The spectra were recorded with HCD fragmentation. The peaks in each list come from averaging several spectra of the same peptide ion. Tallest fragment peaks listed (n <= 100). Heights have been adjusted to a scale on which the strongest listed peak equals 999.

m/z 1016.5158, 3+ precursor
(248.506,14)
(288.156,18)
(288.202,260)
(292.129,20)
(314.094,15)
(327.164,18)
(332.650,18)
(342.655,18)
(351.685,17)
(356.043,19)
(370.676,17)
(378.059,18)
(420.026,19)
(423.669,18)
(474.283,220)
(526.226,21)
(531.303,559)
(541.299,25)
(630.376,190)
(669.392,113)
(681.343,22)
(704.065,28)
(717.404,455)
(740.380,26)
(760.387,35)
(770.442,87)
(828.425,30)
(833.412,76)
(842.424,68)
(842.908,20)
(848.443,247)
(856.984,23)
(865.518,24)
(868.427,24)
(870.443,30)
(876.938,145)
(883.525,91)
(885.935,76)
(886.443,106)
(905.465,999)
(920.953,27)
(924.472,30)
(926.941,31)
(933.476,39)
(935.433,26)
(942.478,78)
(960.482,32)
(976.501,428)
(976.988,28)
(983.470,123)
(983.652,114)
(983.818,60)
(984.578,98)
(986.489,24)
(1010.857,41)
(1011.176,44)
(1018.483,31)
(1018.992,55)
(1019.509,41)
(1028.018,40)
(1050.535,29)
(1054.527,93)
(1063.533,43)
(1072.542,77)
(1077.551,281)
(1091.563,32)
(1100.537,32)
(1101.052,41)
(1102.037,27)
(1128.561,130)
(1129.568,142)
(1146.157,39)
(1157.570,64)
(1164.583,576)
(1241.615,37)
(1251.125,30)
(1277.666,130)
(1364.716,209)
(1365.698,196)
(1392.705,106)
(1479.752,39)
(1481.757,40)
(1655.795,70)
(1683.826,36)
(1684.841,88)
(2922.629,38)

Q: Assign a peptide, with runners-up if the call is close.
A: KPTQTLTLTC[Carbamidomethyl]TFSGFSLSTAGMSVGWIR (confidence 99%)

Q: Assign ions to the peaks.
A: {"288.16": "SLS internal", "288.20": "y2", "292.13": "FSG internal", "327.16": "PTQ internal", "474.28": "y3", "531.30": "y4", "541.30": "PTQTL internal", "630.38": "y5", "669.39": "b6", "717.40": "y6", "740.38": "b13^2", "770.44": "b7", "833.41": "b15-H2O^2", "842.42": "b15^2", "848.44": "y7", "865.52": "b8-H2O", "876.94": "b16-H2O^2", "883.53": "b8", "885.94": "b16^2", "886.44": "b16^2 13C", "905.47": "y8", "933.48": "b17-H2O^2", "942.48": "b17^2", "976.50": "y9", "976.99": "b18-H2O^2", "984.58": "b9", "1028.02": "b19-NH3^2", "1063.53": "b20-NH3^2", "1077.55": "y10", "1100.54": "b21^2", "1101.05": "b21^2 13C", "1157.57": "b22-NH3^2", "1164.58": "y11", "1277.67": "y12", "1364.72": "a12", "1365.70": "a12 13C", "1392.71": "b12", "1479.75": "b13", "1683.83": "b15"}

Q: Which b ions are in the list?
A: b6, b7, b8, b9, b12, b13, b15, b16, b17 and b21.

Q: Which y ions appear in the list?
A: y2, y3, y4, y5, y6, y7, y8, y9, y10, y11 and y12.

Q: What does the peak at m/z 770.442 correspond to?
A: m/z 770.442 is assigned as b7, that is, the first 7 residues (KPTQTLT), charge 1+.